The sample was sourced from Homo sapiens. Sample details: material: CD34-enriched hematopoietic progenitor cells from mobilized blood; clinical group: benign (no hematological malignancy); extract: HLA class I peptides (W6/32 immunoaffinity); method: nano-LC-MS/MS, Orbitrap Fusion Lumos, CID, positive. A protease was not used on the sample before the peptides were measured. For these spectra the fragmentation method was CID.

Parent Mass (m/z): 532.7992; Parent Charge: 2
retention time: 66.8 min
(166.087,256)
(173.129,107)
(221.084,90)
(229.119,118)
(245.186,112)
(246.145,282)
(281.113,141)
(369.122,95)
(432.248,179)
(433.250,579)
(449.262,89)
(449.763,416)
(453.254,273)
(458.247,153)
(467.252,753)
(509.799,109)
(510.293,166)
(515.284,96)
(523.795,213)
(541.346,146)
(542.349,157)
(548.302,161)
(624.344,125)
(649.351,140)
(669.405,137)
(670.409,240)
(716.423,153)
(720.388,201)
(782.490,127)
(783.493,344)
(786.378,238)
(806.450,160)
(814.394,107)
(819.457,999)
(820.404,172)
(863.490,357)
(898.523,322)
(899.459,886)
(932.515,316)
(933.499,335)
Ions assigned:
* 246.15 = y2
* 548.30 = b4
* 649.35 = b5
* 720.39 = b6
* 819.46 = b7
* 933.50 = b8
* 467.25 = b8^2+
* 229.12 = y2-17
* 458.25 = b8-18^2+
* 523.80 = prec-18^2+
Sequence: MRFLTAVNL, probability 0.99
Modified residues: none | Mass error: -0.9 ppm | Explained intensity: 33% | Backbone bonds with an ion: 5 of 8 | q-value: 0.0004 | Taxon: Homo sapiens | Precursor neutral mass: 1063.584 Da | Stretches of unproven order: M1-L4